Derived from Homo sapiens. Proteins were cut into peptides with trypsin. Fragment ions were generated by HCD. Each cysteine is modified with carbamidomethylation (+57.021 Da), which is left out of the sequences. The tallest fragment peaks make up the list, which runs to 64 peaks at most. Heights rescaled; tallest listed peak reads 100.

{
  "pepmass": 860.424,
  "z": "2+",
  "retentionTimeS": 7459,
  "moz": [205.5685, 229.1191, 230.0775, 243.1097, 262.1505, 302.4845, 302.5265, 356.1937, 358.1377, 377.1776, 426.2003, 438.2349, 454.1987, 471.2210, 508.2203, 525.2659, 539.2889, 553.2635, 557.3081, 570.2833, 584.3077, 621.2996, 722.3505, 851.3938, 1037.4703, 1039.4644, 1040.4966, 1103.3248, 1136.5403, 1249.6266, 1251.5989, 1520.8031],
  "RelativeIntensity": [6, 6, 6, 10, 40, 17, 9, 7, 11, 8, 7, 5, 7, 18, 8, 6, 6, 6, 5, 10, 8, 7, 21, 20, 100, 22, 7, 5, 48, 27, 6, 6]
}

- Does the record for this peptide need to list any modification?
  No reportable modification.

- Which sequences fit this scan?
  LDGGQLVWETLMDSR
ID confidence: firm, 99%

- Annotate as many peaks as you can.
  229.1191: b2 | 230.0775: DGG internal | 243.1097: GGQ internal | 262.1505: y2 | 356.1937: GGQL internal | 358.1377: DGGQ internal | 377.1776: y3 | 426.2003: y7(2+) | 454.1987: b5-17 | 471.2210: b5 | 508.2203: y4 | 584.3077: b6 | 621.2996: y5 | 722.3505: y6 | 851.3938: y7 | 1037.4703: y8 | 1136.5403: y9 | 1249.6266: y10

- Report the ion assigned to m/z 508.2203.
  The signal at m/z 508.2203 is annotated y4: the last 4 residues (MDSR), charge 1+.

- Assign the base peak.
  For m/z 1037.4703, the assignment is y8: the last 8 residues (WETLMDSR), charge 1+.